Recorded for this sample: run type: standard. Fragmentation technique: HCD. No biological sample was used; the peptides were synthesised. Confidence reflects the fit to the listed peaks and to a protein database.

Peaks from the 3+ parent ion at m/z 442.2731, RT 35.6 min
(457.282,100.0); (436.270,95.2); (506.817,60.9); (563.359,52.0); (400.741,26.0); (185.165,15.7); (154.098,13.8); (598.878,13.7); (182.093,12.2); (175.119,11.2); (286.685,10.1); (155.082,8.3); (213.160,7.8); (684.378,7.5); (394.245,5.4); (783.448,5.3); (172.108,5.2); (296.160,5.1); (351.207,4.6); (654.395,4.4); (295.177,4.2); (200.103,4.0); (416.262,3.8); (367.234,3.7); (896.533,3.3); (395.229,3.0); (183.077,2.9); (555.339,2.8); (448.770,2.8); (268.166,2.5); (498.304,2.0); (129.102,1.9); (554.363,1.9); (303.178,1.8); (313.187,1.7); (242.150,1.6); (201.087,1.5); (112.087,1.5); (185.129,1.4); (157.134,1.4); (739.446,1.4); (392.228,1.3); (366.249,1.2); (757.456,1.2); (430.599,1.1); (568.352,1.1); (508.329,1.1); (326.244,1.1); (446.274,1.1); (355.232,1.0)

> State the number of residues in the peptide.
It has 11 residues.

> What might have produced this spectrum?
QALVLVERLQR
Estimated confidence: firm, 99%

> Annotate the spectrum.
457.282 y7++, 436.270 precursor-H2O+++, 506.817 y8++, 563.359 y9++, 400.741 y6++, 185.165 LV-CO internal, 598.878 y10++, 182.093 b2-H2O, 175.119 y1, 286.685 y4++, 213.160 LV internal, 684.378 y5-NH3, 394.245 b4-H2O, 783.448 y6-NH3, 172.108 a2, 296.160 b3-NH3, 351.207 y5++, 295.177 b3-H2O, 200.103 b2, 416.262 y3, 896.533 y7-NH3, 395.229 b4-NH3, 183.077 b2-NH3, 555.339 y4-NH3, 448.770 y7-NH3++, 498.304 y8-NH3++, 303.178 y2, 313.187 b3, 242.150 LQ internal, 112.087 imm. R-NH3, 185.129 AL internal, 157.134 AL-CO internal, 392.228 y6-NH3++, 326.244 LVL internal, 446.274 b8-H2O++